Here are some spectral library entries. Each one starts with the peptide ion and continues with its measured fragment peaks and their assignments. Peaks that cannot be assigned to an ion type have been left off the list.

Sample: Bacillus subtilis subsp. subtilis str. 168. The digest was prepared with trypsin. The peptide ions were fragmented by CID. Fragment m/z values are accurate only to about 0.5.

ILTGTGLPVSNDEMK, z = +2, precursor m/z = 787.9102
468.39, 3 b5-H2O;
525.32, 6 b6-H2O;
543.39, 4 b6;
628.48, 5 a7;
638.41, 37 b7-H2O;
639.48, 14 b7-H2O 13C;
656.41, 19 b7;
666.00, 9 y13-H2O^2+;
675.02, 23 y13^2+;
723.48, 14 y6;
724.33, 4 y6 13C;
731.57, 5 y14^2+;
753.45, 4 b8;
779.10, 44 parent-H2O^2+;
834.59, 5 b9-H2O;
852.47, 4 b9;
919.46, 100 y8;
920.46, 37 y8 13C;
1032.60, 8 y9;
1089.60, 17 y10;
1090.60, 9 y10 13C;
1348.77, 5 y13
Probability correct: 99%

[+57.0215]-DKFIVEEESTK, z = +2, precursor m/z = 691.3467
283.19, 12 b2-H2O;
301.15, 13 b2;
335.22, 5 y3;
430.29, 7 b3-H2O;
448.22, 19 b3;
464.23, 5 y4;
561.42, 12 b4;
593.42, 11 y5;
605.34, 22 y10^2+;
642.36, 4 b5-H2O;
660.50, 12 b5;
682.23, 46 parent-H2O^2+;
722.36, 23 y6;
821.45, 52 y7;
822.53, 5 y7 13C;
918.53, 4 b7;
934.53, 60 y8;
935.59, 9 y8 13C;
1047.69, 4 b8;
1081.60, 100 y9;
1082.55, 15 y9 13C
Probability correct: 85%